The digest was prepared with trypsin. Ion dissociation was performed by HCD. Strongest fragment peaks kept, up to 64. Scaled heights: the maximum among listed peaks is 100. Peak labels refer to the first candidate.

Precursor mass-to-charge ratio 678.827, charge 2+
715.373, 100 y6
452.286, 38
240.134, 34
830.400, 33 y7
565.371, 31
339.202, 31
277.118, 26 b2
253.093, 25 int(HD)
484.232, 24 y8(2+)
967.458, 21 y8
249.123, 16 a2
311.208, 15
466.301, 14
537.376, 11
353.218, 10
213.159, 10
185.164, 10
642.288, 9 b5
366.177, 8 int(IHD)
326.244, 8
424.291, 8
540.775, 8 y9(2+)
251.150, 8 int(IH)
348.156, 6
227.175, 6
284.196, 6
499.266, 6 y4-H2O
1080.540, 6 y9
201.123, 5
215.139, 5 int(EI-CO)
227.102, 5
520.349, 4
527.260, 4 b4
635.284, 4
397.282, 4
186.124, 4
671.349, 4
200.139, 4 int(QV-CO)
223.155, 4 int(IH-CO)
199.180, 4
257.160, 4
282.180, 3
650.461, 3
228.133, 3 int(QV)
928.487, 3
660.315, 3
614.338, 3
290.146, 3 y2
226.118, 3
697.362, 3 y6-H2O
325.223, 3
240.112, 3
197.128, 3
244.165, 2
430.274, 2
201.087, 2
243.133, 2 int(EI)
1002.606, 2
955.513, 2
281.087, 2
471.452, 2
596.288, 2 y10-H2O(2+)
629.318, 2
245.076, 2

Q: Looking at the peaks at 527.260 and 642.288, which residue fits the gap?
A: A gap of 115.028 fits aspartate (D), residue mass 115.027.

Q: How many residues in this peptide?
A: 11 amino acid residues.

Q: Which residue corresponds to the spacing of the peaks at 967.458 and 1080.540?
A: Spacing 113.082 -> leucine or isoleucine (L/I), residue mass 113.084.

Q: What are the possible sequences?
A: FEIHDPTQVDR (0.90)

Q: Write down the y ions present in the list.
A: y2, y6, y7, y8 and y9.

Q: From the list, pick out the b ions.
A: b2, b4 and b5.